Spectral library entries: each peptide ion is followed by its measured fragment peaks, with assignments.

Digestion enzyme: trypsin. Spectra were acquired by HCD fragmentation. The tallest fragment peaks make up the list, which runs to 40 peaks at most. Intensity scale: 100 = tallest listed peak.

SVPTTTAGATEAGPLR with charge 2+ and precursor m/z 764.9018
1342.697|19 (y14)
1245.644|20 (y13)
1180.546|19
1144.596|41 (y12)
1116.448|12
1043.548|46 (y11)
1024.459|20
1003.359|25
942.500|57 (y10)
895.420|10
871.463|100 (y9)
814.441|18 (y8)
743.405|34 (y7)
671.853|17 (y14^2)
642.356|13 (y6)
523.289|19
513.315|22 (y5)
442.278|12 (y4)
436.219|9
412.255|12
395.229|63
383.192|16
367.234|61
352.198|18
348.123|12
296.161|20
282.145|34
264.134|12
228.135|27
225.123|12
219.080|16
215.682|25
199.108|33 (PT internal)
197.128|15 (VP internal)
191.085|13
181.097|17 (PT-18 internal)
175.119|21 (y1)
171.113|37 (PT-28 internal)
159.113|29 (a2)
143.118|10
Match probability: 99%

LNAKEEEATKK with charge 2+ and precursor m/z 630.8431
1033.551|7 (y9)
962.517|6 (y8)
834.423|17 (y7)
705.384|4 (y6)
607.212|3
574.304|12 (y10^2)
571.173|4
517.281|6 (y9^2)
447.294|5 (y4)
446.099|3
386.114|3
275.209|6 (y2)
228.135|18 (b2)
213.363|100
200.140|10 (a2)
183.114|4
147.113|6 (y1)
130.087|3 (y1-17)
129.103|39 (y1-18)
Match probability: 99%

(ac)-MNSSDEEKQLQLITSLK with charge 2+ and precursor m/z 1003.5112
1326.138|17
1171.739|20 (y10)
1134.532|17
1103.026|34
1102.525|20
1043.643|48 (y9)
995.000|17 (p-17^2)
963.502|39
888.495|42
802.506|16 (y7)
755.839|22
681.403|51
599.315|15
561.360|16 (y5)
504.279|19
448.277|100 (y4)
375.133|18 (b3)
371.238|16
347.229|42 (y3)
332.229|20
303.656|31
303.214|94
300.156|16
288.101|21 (b2)
272.171|45
270.145|18
260.197|18 (y2)
256.165|16
242.150|20
231.098|18
215.139|18
201.123|16
197.129|16
185.128|16
175.119|69
174.058|20 (b1)
147.113|48 (y1)
136.076|58
129.102|91 (y1-18)
120.081|87
Match probability: 99%

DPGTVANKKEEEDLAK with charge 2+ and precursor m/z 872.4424
1373.728|6 (y12)
1298.627|5 (b12)
1274.662|12 (y11)
1203.624|9 (y10)
1128.556|4
1113.466|4
1090.583|3 (y9 M+1)
1089.583|3 (y9)
1057.517|5
961.488|8 (y8)
863.937|9 (p-17^2)
863.442|6 (p-18^2)
833.389|5 (y7)
814.930|100 (y15^2)
806.422|13 (y15-17^2)
805.925|8 (y15-18^2)
799.385|4 (b15^2)
766.403|8 (y14^2)
741.875|6
737.891|4 (y13^2)
707.327|3 (b13^2)
706.357|4
687.869|4 (y12^2 M+1)
687.369|3 (y12^2)
649.818|5 (b12^2)
615.320|4
541.263|6 (b6)
470.225|3 (b5)
452.215|6 (b5-18)
446.263|7 (y4)
371.157|9 (b4)
353.146|10 (b4-18)
331.234|9 (y3)
270.109|4 (b3)
256.130|4 (PGT internal)
218.150|10 (y2)
214.093|16
185.092|3 (a2)
147.113|7 (y1)
129.102|4 (y1-18)
Match probability: 99%